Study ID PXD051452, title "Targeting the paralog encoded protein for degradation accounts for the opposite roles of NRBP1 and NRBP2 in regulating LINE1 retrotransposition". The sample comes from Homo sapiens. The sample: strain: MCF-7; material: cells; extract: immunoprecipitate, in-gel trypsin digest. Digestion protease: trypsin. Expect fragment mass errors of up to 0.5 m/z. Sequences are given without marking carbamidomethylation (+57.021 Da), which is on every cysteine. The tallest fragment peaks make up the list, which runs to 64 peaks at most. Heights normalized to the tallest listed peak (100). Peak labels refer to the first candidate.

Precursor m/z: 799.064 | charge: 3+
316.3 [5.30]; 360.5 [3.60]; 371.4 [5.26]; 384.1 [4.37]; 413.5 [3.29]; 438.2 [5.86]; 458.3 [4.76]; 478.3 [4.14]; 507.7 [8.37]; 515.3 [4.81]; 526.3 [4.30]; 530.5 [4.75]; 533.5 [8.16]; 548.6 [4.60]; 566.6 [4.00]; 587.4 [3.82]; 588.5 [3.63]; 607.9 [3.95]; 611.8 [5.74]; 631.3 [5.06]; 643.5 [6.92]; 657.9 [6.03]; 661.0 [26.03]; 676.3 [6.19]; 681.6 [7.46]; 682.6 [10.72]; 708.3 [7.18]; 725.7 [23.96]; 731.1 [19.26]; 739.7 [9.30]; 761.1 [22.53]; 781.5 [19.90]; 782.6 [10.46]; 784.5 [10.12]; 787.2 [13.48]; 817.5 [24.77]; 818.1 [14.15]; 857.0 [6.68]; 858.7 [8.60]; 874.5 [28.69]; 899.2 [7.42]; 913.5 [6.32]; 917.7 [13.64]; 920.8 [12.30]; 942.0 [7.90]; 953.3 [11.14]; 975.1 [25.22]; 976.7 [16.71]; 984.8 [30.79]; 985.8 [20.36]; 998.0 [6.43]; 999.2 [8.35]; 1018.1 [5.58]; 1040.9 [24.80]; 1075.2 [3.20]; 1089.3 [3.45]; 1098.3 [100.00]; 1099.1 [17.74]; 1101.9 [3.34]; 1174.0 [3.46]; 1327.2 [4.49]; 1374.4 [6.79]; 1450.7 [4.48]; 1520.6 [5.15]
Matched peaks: 661.0 [y(11)++] | 725.7 [y(12)++] | 1520.6 [y(13)] | 761.1 [y(13)++] | 507.7 [y(13)+++] | 817.5 [y(14)++] | 917.7 [y(16)++] | 975.1 [y(17)++] | 1040.9 [y(18)++] | 1098.3 [y(19)++] | 316.3 [b(3)] | 631.3 [b(6)-H2O] | 953.3 [b(17)-H2O++ or b(17)-NH3++]
Sequences that fit:
1. SLDMDSIIAEVKAQYE[Methyl]DIANR (confidence 75%)
2. SLDMDSIIAEVKAQYED[Methyl]IANR (confidence 5%)
3. none of these (confidence 20%)
Positional isomers that this scan does not fully resolve.
Precursor neutral mass: 2394.170 Da